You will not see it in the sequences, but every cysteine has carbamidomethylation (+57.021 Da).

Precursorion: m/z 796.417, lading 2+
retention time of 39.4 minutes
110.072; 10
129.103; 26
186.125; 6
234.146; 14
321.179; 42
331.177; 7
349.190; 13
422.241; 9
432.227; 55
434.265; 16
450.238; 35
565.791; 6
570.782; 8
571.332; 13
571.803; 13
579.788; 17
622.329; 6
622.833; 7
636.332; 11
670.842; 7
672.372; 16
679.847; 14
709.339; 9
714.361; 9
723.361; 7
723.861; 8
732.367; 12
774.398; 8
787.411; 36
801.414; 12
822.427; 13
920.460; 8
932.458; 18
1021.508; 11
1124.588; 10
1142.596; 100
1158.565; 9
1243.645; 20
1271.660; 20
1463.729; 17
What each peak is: 234.15 = y2; 321.18 = y3; 434.27 = y4; 672.37 = y6; 801.41 = y7; 932.46 = y8; 1142.60 = y10; 571.80 = y10(2+); 1243.65 = y11; 622.33 = y11(2+); 1463.73 = y13; 732.37 = y13(2+); 186.13 = b2; 349.19 = b3; 450.24 = b4; 920.46 = b8; 1021.51 = b9; 1158.57 = b10; 579.79 = b10(2+); 1271.66 = b11; 636.33 = b11(2+); 679.85 = b12(2+); 723.36 = b13(2+); 129.10 = y1-H2O; 1124.59 = y10-H2O; 723.86 = y13-NH3(2+); 331.18 = b3-H2O; 432.23 = b4-H2O; 570.78 = b10-H2O(2+); 670.84 = b12-H2O(2+); 714.36 = b13-H2O(2+); 422.24 = a4; 787.41 = p-H2O(2+); 709.34 = internal PLMETH; 110.07 = H immonium; 622.83 = y11(2+)+i
First choice: KGYTPLMETHLSSK (99%)
Modified residues: none
Backbone bonds with an ion: 12 of 13
Protein's organism: Homo sapiens
Precursor neutral mass: 1590.819 Da
Order not shown by the fragments: P5-L6

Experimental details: Source species: Homo sapiens. Digestion enzyme: trypsin. Note that fragmentation was by HCD.